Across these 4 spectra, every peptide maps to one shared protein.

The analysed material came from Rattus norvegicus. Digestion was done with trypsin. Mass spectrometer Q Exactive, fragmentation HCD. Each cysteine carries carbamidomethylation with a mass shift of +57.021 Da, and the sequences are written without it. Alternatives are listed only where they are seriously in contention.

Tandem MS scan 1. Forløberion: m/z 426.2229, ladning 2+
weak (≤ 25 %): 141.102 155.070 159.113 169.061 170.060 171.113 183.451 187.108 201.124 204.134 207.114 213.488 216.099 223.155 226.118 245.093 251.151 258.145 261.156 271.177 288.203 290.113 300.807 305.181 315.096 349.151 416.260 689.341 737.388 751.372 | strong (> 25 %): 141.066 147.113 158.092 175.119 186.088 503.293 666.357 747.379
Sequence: NAYSQIR (99%)
Annotated peaks:
a2: 158.092
b2-NH3: 169.061
y1: 175.119
b2: 186.088
internal-SQ: 216.099
y2-NH3: 271.177
y2: 288.203
b3: 349.151
y3: 416.260
y4: 503.293
y5: 666.357
y6: 737.388

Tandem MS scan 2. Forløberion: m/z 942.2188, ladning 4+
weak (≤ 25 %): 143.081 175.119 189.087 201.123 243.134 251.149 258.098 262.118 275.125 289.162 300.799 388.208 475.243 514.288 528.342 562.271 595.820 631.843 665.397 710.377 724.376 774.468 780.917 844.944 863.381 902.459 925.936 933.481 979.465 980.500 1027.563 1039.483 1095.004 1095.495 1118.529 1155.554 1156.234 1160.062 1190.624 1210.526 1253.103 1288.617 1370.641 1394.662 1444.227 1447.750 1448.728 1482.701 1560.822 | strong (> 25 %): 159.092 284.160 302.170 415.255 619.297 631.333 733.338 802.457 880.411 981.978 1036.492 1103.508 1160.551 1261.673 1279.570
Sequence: STLLIHHPQYAWLQDLGLREDNEGVFNGSWGGR (99%)
Annotated peaks:
imm(W): 159.092
y1: 175.119
b2: 189.087
internal-IH: 251.149
internal-FN: 262.118
internal-HH: 275.125
b3-H2O: 284.160
y3: 289.162
b3: 302.170
internal-IHH: 388.208
b4: 415.255
y4: 475.243
b9++: 514.288
b5: 528.342
y5: 562.271
b10++: 595.820
y6: 619.297
b11++: 631.333
b6: 665.397
b12++: 724.376
y7: 733.338
b13++: 780.917
b7: 802.457
b14++: 844.944
y8-NH3: 863.381
y8: 880.411
b15++: 902.459
y9: 979.465
y18++: 981.978
b9: 1027.563
y10: 1036.492
y19++: 1039.483
y20-NH3++: 1095.004
y20++: 1103.508
y30+++: 1155.554
y21++: 1160.062
b10: 1190.624
y22++: 1253.103
b11: 1261.673
y12: 1279.570
y23++: 1288.617
b12: 1447.750
y26++: 1482.701
b13: 1560.822

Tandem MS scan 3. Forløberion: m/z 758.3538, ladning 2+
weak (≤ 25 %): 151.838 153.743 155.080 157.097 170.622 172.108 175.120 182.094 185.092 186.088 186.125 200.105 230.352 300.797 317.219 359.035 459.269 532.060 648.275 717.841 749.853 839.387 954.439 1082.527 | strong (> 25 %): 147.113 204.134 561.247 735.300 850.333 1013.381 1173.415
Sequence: QASM(+15.99)KDYEETIGK (99%)
Annotated peaks:
y1: 147.113
a2: 172.108
b2-H2O: 182.094
y2-H2O: 186.125
b2: 200.105
y2: 204.134
y3: 317.219
b11-NH3++: 648.275
y8: 954.439
y9: 1082.527

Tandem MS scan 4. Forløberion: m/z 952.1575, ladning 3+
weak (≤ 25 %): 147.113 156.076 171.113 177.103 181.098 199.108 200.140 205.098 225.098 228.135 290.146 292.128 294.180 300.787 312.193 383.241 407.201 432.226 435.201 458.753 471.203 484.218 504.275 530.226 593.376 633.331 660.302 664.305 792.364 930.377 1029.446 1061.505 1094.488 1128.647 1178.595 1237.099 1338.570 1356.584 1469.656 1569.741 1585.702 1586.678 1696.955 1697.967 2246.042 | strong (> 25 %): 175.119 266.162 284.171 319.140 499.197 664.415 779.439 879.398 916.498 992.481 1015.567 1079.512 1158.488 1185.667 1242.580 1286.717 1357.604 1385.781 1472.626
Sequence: VM(+15.99)DHPGNYVEPTIVTGLVHDAPIVHK (99%)
Annotated peaks:
y1: 147.113
y2-H2O: 266.162
y2: 284.171
internal-PTI-H2O: 294.180
internal-PTI: 312.193
y3: 383.241
b4-CH4SO: 435.201
y8++: 458.753
a4: 471.203
b4: 499.197
y5: 593.376
internal-PGNYVE: 660.302
y6: 664.415
y7: 779.439
y8: 916.498
b8: 930.377
y9: 1015.567
b9: 1029.446
b10-CH4SO: 1094.488
y10: 1128.647
b10: 1158.488
y11: 1185.667
y12: 1286.717
b12-H2O: 1338.570
b12: 1356.584
y13: 1385.781
b13: 1469.656
y16: 1696.955
y16 M+1: 1697.967
Likely co-fragmented peptide: GFNLDDYSLSQCTLDR, charge 2, m/z 952.43; its peaks: y1 175.119, b2 205.098, y2 290.146, b3 319.140, b4 432.226, y4 504.275, y5 664.305, y6 792.364, y7 879.398, y8 992.481, y9 1079.512, y10 1242.580, y11 1357.604, y12 1472.626

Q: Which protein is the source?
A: Alpha-aminoadipic semialdehyde dehydrogenase (Aldh7a1, Q64057).

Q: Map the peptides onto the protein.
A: STLLIHHPQYAWLQDLGLREDNEGVFNGSWGGR (30-62), QASMKDYEETIGK (82-94), NAYSQIR (352-358), VMDHPGNYVEPTIVTGLVHDAPIVHK (401-426).

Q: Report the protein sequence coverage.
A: 79 of 539 residues, which is 15%.